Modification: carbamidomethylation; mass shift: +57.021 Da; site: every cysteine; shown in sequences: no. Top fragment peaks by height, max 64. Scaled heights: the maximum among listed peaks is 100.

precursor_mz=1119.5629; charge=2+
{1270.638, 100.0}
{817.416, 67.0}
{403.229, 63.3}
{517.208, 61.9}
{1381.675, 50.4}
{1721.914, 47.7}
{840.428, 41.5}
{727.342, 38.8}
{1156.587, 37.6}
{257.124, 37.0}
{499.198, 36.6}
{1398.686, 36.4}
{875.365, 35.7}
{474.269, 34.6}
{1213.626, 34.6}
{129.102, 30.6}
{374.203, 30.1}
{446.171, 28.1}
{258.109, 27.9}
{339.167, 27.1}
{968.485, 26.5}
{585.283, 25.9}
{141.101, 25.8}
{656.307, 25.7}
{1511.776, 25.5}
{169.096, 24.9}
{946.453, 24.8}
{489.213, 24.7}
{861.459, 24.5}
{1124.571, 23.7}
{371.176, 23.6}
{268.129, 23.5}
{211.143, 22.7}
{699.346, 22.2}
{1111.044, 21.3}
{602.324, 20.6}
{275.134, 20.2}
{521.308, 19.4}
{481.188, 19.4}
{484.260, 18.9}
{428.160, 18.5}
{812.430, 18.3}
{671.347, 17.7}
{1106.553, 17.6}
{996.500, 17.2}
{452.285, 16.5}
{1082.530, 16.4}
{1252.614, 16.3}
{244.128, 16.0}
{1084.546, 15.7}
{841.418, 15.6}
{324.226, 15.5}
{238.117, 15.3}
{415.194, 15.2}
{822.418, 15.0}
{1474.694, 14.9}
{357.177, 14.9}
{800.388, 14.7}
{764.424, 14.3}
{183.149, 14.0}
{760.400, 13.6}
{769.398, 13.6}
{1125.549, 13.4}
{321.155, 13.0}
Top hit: APSTCPLLQGGPLEGGTQAKQQ
Posterior probability: 99%
Mods: only the fixed ones
Chemical formula: C94H156N28O33S
Bonds covered: 15 of 21
Matched peaks: 141.101 a2, 169.096 b2, 183.149 int. PL-CO, 211.143 int. PL, 238.117 b3-H2O, 257.124 y2-H2O, 258.109 y2-NH3, 275.134 y2, 324.226 int. PLL, 339.167 b4-H2O, 357.177 b4, 371.176 int. CPL, 403.229 y3, 446.171 int. PSTC, 452.285 int. PLLQ, 474.269 y4, 484.260 int. CPLL, 489.213 a5, 499.198 b5-H2O, 517.208 b5, 602.324 y5, 656.307 int. PSTCPL, 699.346 a7, 727.342 b7, 760.400 y7, 800.388 y8-NH3, 812.430 a8, 817.416 y8, 822.418 b8-H2O, 840.428 b8, 861.459 y17++, 946.453 y9, 968.485 b9, 1082.530 b11, 1111.044 precursor-NH3++, 1156.587 y11, 1213.626 y12, 1252.614 y13-H2O, 1270.638 y13, 1381.675 y14-NH3, 1398.686 y14, 1511.776 y15, 1721.914 y17

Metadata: Conditions of this sample: run type: standard. Note that fragmentation was by HCD. The peptides are synthetic standards.